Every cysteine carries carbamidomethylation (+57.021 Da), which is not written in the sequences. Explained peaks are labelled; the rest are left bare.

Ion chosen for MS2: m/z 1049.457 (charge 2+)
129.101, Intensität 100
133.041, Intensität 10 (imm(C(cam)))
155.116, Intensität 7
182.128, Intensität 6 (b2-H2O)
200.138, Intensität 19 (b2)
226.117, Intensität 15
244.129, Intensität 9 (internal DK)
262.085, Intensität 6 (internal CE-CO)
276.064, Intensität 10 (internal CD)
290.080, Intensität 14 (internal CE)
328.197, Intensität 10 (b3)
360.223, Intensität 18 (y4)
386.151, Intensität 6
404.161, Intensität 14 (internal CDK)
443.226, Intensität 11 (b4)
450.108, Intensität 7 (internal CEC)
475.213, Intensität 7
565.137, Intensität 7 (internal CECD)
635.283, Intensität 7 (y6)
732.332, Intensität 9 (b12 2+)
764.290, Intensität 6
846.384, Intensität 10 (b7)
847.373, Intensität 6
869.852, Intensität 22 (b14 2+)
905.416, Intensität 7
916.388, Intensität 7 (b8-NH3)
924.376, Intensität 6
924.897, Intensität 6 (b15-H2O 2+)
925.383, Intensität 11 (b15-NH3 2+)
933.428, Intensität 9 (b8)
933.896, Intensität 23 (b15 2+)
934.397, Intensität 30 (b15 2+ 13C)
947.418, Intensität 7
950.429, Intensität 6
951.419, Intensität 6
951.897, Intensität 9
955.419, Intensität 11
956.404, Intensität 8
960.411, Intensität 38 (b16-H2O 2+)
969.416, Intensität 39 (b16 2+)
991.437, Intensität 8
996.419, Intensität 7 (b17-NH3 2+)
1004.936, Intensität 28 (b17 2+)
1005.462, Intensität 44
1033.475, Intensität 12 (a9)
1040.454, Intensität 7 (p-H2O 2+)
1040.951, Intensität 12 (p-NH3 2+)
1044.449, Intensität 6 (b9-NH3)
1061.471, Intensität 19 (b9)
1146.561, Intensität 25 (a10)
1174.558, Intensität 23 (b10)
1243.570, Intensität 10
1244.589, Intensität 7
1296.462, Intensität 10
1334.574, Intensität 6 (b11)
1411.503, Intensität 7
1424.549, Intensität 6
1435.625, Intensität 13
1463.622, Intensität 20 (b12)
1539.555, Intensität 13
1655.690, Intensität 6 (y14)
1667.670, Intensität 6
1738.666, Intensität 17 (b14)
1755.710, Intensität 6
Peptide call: AKQDSCRSQLCECDKAAA
Probability correct: 0.98
Molecular formula: C80H136N28O32S3; Calculated mass: 2096.9038 Da; From protein: Phospholipase A2, membrane associated (PLA2G2A, P14555); Measured neutral mass: 2096.899 Da; Residues whose order the peaks leave open: A1-K2, S5-R7, C13-D14

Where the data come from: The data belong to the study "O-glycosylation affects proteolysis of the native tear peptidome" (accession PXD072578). organism=Homo sapiens. Sample conditions: material: tear fluid; extract: endogenous peptides (10 kDa filtrate). No enzymatic digestion preceded the measurement of these peptides. Instrument = Orbitrap Eclipse; fragmentation = HCD.